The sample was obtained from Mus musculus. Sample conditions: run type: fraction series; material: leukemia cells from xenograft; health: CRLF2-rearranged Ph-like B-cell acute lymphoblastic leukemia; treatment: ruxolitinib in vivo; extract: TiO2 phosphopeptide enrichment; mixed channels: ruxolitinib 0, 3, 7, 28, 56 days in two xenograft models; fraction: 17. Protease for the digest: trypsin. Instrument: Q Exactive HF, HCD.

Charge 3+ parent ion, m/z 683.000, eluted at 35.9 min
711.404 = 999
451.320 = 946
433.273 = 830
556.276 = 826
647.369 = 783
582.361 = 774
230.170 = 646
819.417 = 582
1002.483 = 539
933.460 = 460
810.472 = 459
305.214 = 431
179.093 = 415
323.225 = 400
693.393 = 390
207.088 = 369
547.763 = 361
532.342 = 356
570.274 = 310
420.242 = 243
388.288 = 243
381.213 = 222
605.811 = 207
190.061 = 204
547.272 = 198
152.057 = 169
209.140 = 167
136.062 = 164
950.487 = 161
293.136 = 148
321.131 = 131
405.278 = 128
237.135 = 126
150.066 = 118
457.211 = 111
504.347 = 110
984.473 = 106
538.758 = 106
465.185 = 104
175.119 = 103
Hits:
1. [+304.2071]-QVDGDNS[+79.9663]HVEMK[+304.2071]	almost certain
Modified residues: a TMTpro tag on the N-terminus, phosphorylation on S7 and a TMTpro tag on K12 | Theoretical neutral mass: 2045.9739 Da | Explained intensity: 59% | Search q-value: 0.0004 | Order not fixed by the main ion series: G4-D5, S7-H8
Marked peaks: 451.320 y1+ | 582.361 y2+ | 711.404 y3+ | 810.472 y4+ | 433.273 b1+ | 532.342 b2+ | 647.369 b3+ | 819.417 b5+ | 933.460 b6+ | 693.393 y3-H2O+ | 1002.483 b7-H3PO4+ | 570.274 b8-H3PO4++ | 405.278 a1+ | 504.347 a2+ | 209.140 int. HV-CO | 237.135 int. HV | 305.214 cleaved tag